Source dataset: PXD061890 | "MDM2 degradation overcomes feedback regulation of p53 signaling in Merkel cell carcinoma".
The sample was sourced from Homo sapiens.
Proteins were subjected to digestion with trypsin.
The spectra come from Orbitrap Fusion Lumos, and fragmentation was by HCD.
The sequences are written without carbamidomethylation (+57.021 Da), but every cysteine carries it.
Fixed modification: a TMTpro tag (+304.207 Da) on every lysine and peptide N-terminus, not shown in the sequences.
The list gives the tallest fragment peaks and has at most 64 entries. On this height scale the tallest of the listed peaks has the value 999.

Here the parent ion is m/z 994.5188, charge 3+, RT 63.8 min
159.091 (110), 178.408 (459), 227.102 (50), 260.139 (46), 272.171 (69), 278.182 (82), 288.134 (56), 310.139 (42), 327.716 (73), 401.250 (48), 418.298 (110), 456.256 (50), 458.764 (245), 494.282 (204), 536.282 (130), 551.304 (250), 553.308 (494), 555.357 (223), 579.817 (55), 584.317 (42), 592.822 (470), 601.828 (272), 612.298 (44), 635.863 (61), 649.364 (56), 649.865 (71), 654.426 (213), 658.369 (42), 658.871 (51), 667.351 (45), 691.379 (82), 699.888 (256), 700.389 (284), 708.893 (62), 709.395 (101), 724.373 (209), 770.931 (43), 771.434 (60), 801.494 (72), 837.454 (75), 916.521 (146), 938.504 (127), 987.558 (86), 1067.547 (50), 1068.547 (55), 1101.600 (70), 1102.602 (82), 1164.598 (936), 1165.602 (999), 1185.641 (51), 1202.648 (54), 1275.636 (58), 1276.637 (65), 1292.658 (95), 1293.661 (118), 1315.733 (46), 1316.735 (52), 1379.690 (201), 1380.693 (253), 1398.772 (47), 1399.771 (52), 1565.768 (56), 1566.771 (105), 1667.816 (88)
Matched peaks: 272.171: y2 +PR | 456.256: y4 +PS | 553.308: y5 +P | 667.351: y6 +N | 724.373: y7 +G | 837.454: y8 +L | 938.504: y9 +T | 1067.547: y10 +E | 1164.598: y11 +P | 1292.658: y12 +Q | 1379.690: y13 +S | 1565.768: y14 +W | 418.298: b1 +L | 555.357: b2 +H | 278.182: b2^2+ | 654.426: b3 +V | 327.716: b3^2+ | 801.494: b4 +F | 401.250: b4^2+ | 916.521: b5 +D | 458.764: b5^2+ | 987.558: b6 +A | 494.282: b6^2+ | 1101.600: b7 +N | 551.304: b7^2+ | 1202.648: b8 +T | 601.828: b8^2+ | 1315.733: b9 +L | 658.369: b9^2+ | 708.893: b10^2+ +T | 536.282: y5-NH3 | 1275.636: y12-NH3 | 592.822: b8-H2O^2+ | 649.364: b9-H2O^2+ | 1398.772: b10-H2O | 699.888: b10-H2O^2+ | 227.102: int(PE) | 260.139: int(TW-CO) | 288.134: int(TW) | 612.298: int(PETLGN) | 159.091: W immonium | 649.865: b9-H2O^2+ 13C | 658.871: b9^2+ 13C | 700.389: b10-H2O^2+ 13C | 709.395: b10^2+ 13C | 1068.547: y10 13C | 1102.602: b7 13C | 1165.602: y11 13C | 1276.637: y12-NH3 13C | 1293.661: y12 13C | 1316.735: b9 13C | 1380.693: y13 13C | 1399.771: b10-H2O 13C | 1566.771: y14 13C
Candidate: LHVFDANTLTWSQPETLGNPPSPR
Estimated confidence: firm, 99%
Mods: only the fixed ones
Elemental formula: C128[13C]7H206N34[15N]2O40
Error: -0.7 ppm
Bonds covered: 21 of 23
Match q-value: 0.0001
Taxon: Homo sapiens
Observed mass: 2980.535 Da